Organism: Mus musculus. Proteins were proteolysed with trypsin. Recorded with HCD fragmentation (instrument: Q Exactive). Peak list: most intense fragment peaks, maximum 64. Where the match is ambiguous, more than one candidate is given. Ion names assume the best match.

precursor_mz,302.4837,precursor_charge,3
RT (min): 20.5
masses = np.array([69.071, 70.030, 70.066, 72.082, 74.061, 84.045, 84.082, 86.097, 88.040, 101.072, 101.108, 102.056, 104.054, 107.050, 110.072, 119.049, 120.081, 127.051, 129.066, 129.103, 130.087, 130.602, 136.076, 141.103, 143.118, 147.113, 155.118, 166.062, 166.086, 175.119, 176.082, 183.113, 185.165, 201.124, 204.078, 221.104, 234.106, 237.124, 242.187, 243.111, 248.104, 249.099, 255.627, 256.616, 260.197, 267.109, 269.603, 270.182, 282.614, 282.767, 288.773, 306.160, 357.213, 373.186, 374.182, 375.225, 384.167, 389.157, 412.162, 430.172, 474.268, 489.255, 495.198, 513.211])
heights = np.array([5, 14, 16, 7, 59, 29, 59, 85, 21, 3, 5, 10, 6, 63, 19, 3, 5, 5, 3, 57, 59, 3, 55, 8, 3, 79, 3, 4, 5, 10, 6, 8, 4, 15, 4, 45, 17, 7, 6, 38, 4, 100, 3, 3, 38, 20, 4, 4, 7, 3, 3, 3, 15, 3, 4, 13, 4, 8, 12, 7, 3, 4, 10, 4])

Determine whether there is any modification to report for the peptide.
None to report.

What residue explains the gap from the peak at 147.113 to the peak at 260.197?
The two peaks differ by 113.084; this matches leucine or isoleucine (L/I), residue mass 113.084.

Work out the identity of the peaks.
| m/z | ion |
|---|---|
| 147.113 | y1 |
| 74.061 | y1++ |
| 260.197 | y2 |
| 130.602 | y2++ |
| 375.225 | y3 |
| 267.109 | b2 |
| 430.172 | b3 |
| 129.103 | y1-H2O |
| 130.087 | y1-NH3 |
| 242.187 | y2-H2O |
| 357.213 | y3-H2O |
| 249.099 | b2-H2O |
| 412.162 | b3-H2O |
| 513.211 | b4-H2O |
| 102.056 | a1 |
| 84.045 | immonium E-H2O |
| 84.082 | immonium K-NH3 |
| 86.097 | immonium L/I |
| 88.040 | immonium D |
| 101.108 | immonium K |
| 110.072 | immonium H |
| 136.076 | immonium Y |

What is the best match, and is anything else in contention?
* EHYTDLK	high

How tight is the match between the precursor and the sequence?
Compared with the calculated m/z (302.4836), the error amounts to +0.2 ppm.

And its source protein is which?
Nucleoside diphosphate kinase A (Nme1, P15532), residues 50 to 56 (other genes whose proteins hold it: 1).

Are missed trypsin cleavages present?
No, none.

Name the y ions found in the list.
y1, y2 and y3.